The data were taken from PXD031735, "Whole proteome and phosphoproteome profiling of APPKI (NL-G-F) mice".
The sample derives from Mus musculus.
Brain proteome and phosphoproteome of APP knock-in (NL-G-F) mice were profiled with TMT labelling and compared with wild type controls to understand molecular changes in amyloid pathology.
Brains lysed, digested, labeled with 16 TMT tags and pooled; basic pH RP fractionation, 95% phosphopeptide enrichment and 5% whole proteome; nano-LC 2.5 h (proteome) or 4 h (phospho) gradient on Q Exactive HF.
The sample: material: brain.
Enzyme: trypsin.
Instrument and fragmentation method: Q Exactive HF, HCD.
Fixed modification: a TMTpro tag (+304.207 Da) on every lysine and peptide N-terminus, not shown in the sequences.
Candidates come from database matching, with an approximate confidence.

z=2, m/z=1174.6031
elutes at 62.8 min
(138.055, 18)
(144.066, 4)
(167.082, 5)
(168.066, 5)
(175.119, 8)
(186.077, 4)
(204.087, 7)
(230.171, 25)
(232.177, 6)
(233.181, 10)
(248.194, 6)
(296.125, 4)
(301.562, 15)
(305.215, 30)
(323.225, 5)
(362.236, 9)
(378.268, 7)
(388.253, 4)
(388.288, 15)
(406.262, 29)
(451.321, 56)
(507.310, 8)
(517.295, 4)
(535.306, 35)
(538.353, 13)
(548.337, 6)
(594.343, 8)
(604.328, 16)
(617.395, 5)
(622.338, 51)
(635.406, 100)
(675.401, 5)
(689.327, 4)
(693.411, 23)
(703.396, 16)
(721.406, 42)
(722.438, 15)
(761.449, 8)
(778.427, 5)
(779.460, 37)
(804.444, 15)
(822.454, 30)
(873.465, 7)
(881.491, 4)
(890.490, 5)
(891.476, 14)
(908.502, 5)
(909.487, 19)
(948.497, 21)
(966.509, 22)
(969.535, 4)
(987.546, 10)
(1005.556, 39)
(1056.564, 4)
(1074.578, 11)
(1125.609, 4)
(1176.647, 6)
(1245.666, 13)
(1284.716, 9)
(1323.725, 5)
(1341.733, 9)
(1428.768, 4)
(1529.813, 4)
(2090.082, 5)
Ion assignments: y1 = 451.321 | y2 = 538.353 | y3 = 635.406 | y4 = 722.438 | y5 = 779.460 | y6 = 908.502 | y7 = 1005.556 | b1 = 406.262 | b2 = 535.306 | b3 = 622.338 | b4 = 721.406 | b5 = 822.454 | b6 = 909.487 | b7 = 966.509 | b9 = 1176.647 | y3-18 = 617.395 | y5-18 = 761.449 | y6-18 = 890.490 | y7-18 = 987.546 | y8-98 = 1074.578 | y10-98 = 1284.716 | y11-98 = 1341.733 | y12-98 = 1428.768 | y13-98 = 1529.813 | b2-18 = 517.295 | b3-18 = 604.328 | b4-18 = 703.396 | b5-18 = 804.444 | b6-18 = 891.476 | b7-18 = 948.497 | b10-98 = 1245.666 | a1 = 378.268 | a2 = 507.310 | a3 = 594.343 | a4 = 693.411 | a6 = 881.491 | parent-98(2+) = 1125.609 | intact tag = 305.215
First choice: TESVTSGPLS(ph)PEGSPSK (prob. 0.99)
Precursor mass error: +4.7 ppm; Cleavages seen: 15 of 16; Protein match: Beta-adducin (Add2, Q9QYB8); Position in protein: 683-699; Measured neutral mass: 2347.192 Da